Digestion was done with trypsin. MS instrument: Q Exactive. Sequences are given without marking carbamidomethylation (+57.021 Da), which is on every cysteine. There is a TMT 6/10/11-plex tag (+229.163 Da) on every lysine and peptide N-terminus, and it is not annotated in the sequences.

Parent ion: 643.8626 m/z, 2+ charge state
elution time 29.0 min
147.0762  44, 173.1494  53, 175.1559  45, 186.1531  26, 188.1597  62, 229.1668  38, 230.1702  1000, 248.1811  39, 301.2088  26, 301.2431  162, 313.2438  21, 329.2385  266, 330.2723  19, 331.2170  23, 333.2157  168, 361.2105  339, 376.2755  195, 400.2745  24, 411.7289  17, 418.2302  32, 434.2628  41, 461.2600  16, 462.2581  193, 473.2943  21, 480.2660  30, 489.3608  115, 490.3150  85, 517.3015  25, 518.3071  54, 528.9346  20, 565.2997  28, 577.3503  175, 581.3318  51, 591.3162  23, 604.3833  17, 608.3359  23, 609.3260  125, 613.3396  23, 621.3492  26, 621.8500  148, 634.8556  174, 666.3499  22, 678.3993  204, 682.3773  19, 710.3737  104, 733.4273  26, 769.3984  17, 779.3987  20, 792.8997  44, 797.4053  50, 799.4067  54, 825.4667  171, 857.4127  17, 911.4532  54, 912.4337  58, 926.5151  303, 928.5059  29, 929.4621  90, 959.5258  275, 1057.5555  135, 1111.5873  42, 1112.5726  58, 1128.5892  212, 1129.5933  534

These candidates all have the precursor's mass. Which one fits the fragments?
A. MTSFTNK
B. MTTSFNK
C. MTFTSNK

C fits best. Matched fragment ions of the b and y series: 8 for A, 8 for B and 12 for C.

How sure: 0.99
Labelled peaks: 230.1702: whole tag; 333.2157: a1; 361.2105: b1; 376.2755: y1; 434.2628: a2; 462.2581: b2; 473.2943: y2-NH3; 490.3150: y2; 577.3503: y3; 581.3318: a3; 591.3162: b3-H2O; 609.3260: b3; 634.8556: p-H2O++; 678.3993: y4; 682.3773: a4; 710.3737: b4; 779.3987: b5-H2O; 797.4053: b5; 825.4667: y5; 911.4532: b6; 926.5151: y6
Likely co-fragmented peptide: VPEEDLK, 2+, precursor 644.38. Ions: 489.3608: y2; 604.3833: y3; 733.4273: y4; 799.4067: b5; 959.5258: y6